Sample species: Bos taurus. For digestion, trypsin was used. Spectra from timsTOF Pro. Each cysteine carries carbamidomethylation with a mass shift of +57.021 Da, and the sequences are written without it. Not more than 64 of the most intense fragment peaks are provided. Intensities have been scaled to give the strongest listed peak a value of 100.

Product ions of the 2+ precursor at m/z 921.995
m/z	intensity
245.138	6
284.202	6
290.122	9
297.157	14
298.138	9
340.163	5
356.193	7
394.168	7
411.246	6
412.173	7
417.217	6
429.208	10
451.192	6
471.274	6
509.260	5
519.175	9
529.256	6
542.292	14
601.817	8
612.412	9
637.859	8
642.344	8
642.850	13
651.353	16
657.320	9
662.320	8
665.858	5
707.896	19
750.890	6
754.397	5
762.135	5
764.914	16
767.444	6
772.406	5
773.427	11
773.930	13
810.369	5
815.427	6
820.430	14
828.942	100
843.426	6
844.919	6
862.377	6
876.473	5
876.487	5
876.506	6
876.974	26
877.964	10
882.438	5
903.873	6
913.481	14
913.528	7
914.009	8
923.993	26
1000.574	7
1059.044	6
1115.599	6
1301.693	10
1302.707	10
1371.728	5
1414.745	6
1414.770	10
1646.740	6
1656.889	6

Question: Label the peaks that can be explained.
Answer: y3-18 (297.157); y3-17 (298.138); int. NQP (340.163); int. INQ (356.193); y4 (429.208); y5 (542.292); b10^2 (601.817); b11-18^2 (642.344); b11-18^2 iso1 (642.850); b11^2 (651.353); b12^2 (707.896); b13^2 (764.914); b14-17^2 (820.430); b14^2 (828.942); y8 (843.426); precursor-17^2 (913.481); b8 (1000.574); b9 (1115.599); b11 (1301.693); b12 (1414.770); b14 (1656.889)

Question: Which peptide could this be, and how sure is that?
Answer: VALFRNWIDSVINQPA (almost certain)

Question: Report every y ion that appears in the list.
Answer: y4, y5 and y8.

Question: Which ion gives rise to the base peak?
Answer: m/z 828.942 is labelled b14^2, which refers to the first 14 residues (VALFRNWIDSVINQ), charge 2+.

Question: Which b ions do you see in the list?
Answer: b8, b9, b10, b11, b12, b13 and b14.

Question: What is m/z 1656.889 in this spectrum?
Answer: You are looking at b14 at m/z 1656.889, which corresponds to the first 14 residues (VALFRNWIDSVINQ), charge 1+.